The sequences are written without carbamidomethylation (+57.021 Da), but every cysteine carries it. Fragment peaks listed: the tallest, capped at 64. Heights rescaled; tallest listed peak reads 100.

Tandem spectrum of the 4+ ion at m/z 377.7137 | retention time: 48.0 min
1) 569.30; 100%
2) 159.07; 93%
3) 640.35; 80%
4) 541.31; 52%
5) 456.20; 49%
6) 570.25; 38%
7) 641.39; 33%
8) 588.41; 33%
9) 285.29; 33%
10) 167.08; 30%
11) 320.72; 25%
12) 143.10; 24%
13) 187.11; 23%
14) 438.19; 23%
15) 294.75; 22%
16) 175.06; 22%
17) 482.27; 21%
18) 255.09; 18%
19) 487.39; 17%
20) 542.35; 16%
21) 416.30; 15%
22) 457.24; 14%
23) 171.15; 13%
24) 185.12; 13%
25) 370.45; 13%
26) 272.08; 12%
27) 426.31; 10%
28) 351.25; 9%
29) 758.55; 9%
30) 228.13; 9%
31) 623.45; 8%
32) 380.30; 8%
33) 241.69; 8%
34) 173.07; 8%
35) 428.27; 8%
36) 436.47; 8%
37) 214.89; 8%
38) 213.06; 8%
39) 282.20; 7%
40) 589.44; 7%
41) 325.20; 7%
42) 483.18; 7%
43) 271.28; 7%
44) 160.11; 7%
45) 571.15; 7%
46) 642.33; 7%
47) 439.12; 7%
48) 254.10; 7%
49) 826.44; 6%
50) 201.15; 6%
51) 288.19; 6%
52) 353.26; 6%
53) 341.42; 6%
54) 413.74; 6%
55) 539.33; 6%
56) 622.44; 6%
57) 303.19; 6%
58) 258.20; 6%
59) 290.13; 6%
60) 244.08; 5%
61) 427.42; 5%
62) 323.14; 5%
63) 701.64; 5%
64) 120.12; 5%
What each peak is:
y1 +R: 175.06
y2 +L: 288.19
y4 +GH: 482.27
y6 +AS: 640.35
y6^2: 320.72
y7^2 +V: 370.45
y8 +S: 826.44
y8^2: 413.74
b2 +DR: 272.08
b3^2 +P: 185.12
b4 +S: 456.20
b2-H2O: 254.10
b2-NH3: 255.09
b3-H2O: 351.25
b4-H2O: 438.19
a2: 244.08
a5: 541.31
b5^2 or y5^2: 285.29
y5 or b5: 569.30
b4-H2O 13C: 439.12
b4 13C: 457.24
y4 13C: 483.18
y6 13C: 641.39
Peptide: DRPSILSVASGHLR
Confidence: secure
Formula: C64H110N22O20; Error: -0.6 ppm; Matched intensity: 51%; Backbone bonds with an ion: 9 of 13; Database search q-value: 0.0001; Neutral mass: 1506.826 Da; Residues the ladder does not order: D1-R2, A9-S10, G11-H12

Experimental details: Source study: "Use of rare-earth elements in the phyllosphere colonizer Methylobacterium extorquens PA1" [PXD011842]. Derived from Methylorubrum extorquens PA1. Experimental condition: strain: PA1; material: bacterial cells. Enzyme: trypsin. Mass spectrometer Orbitrap Fusion, fragmentation HCD. The fragment scans are low resolution (about ±0.5 m/z).